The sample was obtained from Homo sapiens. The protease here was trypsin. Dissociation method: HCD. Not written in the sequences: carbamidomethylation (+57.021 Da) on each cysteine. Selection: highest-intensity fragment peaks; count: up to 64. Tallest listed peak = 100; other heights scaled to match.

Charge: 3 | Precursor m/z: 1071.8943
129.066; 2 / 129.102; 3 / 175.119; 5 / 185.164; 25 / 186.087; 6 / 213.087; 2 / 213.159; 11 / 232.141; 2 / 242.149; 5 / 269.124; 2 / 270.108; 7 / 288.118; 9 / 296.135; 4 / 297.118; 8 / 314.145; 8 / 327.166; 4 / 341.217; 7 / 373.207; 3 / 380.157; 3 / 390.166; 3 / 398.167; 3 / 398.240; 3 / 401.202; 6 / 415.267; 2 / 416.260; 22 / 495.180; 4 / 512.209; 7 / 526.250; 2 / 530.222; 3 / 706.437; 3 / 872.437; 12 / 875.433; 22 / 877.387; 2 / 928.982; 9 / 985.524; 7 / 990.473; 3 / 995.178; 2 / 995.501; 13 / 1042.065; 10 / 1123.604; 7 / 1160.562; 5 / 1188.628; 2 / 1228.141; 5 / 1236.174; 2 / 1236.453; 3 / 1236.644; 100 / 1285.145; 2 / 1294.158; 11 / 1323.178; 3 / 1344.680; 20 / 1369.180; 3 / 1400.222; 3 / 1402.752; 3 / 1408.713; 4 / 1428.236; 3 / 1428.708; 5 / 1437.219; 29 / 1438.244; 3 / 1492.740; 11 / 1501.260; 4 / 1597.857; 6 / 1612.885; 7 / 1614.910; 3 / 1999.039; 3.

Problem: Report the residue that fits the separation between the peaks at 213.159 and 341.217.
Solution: Subtraction gives 128.058, which matches the residue mass of glutamine (Q) (128.059).

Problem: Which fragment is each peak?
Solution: 175.12 = y1, 185.16 = a2, 186.09 = QG internal, 213.09 = DP internal, 213.16 = b2, 232.14 = y2, 242.15 = IQ internal, 314.15 = QGQ internal, 341.22 = b3, 390.17 = PEY internal, 398.24 = b4, 416.26 = y4, 872.44 = y16^2, 875.43 = y8, 928.98 = y17^2, 985.52 = y18^2, 1042.07 = y19^2, 1123.60 = y20^2, 1160.56 = y11, 1228.14 = y22-NH3^2, 1236.64 = y22^2, 1285.15 = y23-H2O^2, 1294.16 = y23^2, 1344.68 = y24^2, 1408.71 = y25^2, 1428.71 = y26-NH3^2, 1437.22 = y26^2, 1492.74 = y27-NH3^2, 1501.26 = y27^2

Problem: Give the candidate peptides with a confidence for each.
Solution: VIQGQTDPEYLLLGQRLEGLDTGWN[Deamidated]ALGR (99%)

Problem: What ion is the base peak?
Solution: m/z 1236.644 represents y22^2, namely the last 22 residues (PEYLLLGQRLEGLDTGWNALGR), charge 2+.

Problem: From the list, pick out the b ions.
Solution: b2, b3 and b4.

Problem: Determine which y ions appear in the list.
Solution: y1, y2, y4, y8, y11, y16, y17, y18, y19, y20, y22, y23, y24, y25, y26 and y27.

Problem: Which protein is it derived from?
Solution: Spectrin beta chain, erythrocytic (SPTB, P11277), residues 1127 to 1155.